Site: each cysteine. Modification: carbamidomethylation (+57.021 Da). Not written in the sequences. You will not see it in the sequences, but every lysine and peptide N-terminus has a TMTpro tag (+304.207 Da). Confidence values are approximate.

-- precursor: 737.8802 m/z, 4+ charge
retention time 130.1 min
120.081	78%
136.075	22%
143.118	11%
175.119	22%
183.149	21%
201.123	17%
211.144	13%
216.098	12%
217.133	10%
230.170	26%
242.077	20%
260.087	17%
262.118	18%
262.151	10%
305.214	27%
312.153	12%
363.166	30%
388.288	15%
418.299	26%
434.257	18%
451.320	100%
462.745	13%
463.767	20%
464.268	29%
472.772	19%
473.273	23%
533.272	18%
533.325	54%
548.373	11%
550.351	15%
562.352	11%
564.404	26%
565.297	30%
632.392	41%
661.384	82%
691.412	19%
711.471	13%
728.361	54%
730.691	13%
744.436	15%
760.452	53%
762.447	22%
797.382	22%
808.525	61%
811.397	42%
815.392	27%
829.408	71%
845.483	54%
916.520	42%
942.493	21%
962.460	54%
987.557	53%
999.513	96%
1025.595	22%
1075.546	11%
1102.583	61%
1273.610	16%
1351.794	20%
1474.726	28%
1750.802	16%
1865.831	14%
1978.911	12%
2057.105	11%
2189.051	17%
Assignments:
120.081 Imm-F
305.214 whole tag
418.299 b1
451.320 y1
533.325 b2
562.352 y2-NH3
661.384 b3
760.452 b4
1750.802 y12
1865.831 y13
1978.911 y14
2189.051 y16
Peptide candidates:
1. IDQVPIIDVMINDFGDQNQK and a calcium ion in place of two protons (+37.947 Da), position not fixed by the fragments, probability 0.40
Neutral mass: 2947.492 Da

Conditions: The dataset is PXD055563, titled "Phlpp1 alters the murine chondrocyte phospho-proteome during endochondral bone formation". The sample material stems from Mus musculus. Conditions of this sample: material: chondrocytes; extract: total protein (unenriched); fraction: 06. The enzyme used for digestion was trypsin. Source instrument: Orbitrap Fusion Lumos.